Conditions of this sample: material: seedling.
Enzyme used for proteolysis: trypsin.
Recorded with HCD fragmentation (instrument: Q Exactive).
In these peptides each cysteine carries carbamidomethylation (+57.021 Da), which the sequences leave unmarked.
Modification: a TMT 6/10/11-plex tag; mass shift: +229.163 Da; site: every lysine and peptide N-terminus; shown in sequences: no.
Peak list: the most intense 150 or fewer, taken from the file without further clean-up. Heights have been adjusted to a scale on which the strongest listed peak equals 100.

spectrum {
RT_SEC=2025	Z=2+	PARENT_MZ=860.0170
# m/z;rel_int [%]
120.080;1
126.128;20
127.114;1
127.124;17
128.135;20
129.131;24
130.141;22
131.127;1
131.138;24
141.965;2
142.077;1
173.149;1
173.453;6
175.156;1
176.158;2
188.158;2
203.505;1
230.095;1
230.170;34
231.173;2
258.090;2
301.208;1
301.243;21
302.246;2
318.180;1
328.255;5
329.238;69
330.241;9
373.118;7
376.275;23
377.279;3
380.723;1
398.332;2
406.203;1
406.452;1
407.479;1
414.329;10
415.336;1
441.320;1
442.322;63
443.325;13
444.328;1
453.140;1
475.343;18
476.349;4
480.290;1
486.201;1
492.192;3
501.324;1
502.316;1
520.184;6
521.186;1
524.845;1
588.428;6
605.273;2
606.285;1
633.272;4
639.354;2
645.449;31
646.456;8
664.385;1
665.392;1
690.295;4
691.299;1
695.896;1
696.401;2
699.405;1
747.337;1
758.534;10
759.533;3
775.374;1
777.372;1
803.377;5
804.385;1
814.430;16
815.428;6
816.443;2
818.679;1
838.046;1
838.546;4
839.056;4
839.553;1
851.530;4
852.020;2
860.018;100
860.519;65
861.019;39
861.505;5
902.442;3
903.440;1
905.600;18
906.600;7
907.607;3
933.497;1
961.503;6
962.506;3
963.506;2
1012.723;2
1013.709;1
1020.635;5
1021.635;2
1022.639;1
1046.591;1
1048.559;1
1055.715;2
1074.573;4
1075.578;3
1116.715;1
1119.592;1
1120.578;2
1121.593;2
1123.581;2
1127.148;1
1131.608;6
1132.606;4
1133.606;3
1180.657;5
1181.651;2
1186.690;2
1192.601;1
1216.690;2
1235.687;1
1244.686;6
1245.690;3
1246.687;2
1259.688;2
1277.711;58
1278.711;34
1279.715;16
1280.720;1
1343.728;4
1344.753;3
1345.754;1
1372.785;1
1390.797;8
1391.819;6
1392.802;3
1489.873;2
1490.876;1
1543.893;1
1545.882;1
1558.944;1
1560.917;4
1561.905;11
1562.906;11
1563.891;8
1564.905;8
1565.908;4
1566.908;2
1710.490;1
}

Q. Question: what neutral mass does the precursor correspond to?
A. 1718.019 Da = 2 × (m/z − 1.00728).

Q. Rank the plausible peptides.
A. {"VIPCDFIGIVK": 0.99}

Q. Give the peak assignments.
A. imm. F (120.080), reporter (126.128), reporter (127.124), reporter (128.135), reporter (129.131), reporter (130.141), reporter (131.138), internal PC-CO (230.095), intact tag (230.170), intact tag 13C (231.173), internal PC (258.090), a1 (301.243), a1 13C (302.246), internal FIG (318.180), b1 (329.238), b1 13C (330.241), internal PCD (373.118), y1 (376.275), y1 13C (377.279), a2 (414.329), a2 13C (415.336), b2 (442.322), b2 13C (443.325), b2 13C2 (444.328), y2 (475.343), y2 13C (476.349), internal IPCD (486.201), internal PCDF (520.184), internal PCDF 13C (521.186), y3 (588.428), internal PCDFI (633.272), y9^2 (639.354), y4 (645.449), y4 13C (646.456), internal PCDFIG (690.295), internal PCDFIG 13C (691.299), y10^2 (695.896), y10^2 13C (696.401), b4 (699.405), y5 (758.534), y5 13C (759.533), b5 (814.430), b5 13C (815.428), precursor^2 (860.018), precursor^2 13C (860.519), precursor^2 13C2 (861.019), y6 (905.600), y6 13C (906.600), y6 13C2 (907.607), b6 (961.503), b6 13C (962.506), b6 13C2 (963.506), y7 (1020.635), y7 13C (1021.635), y7 13C2 (1022.639), a7 (1046.591), b7 (1074.573), b7 13C (1075.578), b8 (1131.608), b8 13C (1132.606), b8 13C2 (1133.606), y8 (1180.657), y8 13C (1181.651), a9 (1216.690), b9 (1244.686), b9 13C (1245.690), b9 13C2 (1246.687), y9-H2O (1259.688), y9 (1277.711), y9 13C (1278.711), y9 13C2 (1279.715), y9 13C3 (1280.720), y10-H2O (1372.785), y10 (1390.797)

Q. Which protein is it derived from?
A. Glucose-6-phosphate isomerase, cytosolic (PGIC, P34795), residues 403 to 413 (shared; other genes: 1).

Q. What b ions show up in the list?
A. b1, b2, b4, b5, b6, b7, b8 and b9.

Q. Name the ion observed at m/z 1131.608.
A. The peak at m/z 1131.608 is assigned to b8, which represents the first 8 residues (VIPCDFIG), charge 1+.

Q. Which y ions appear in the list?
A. y1, y2, y3, y4, y5, y6, y7, y8, y9 and y10.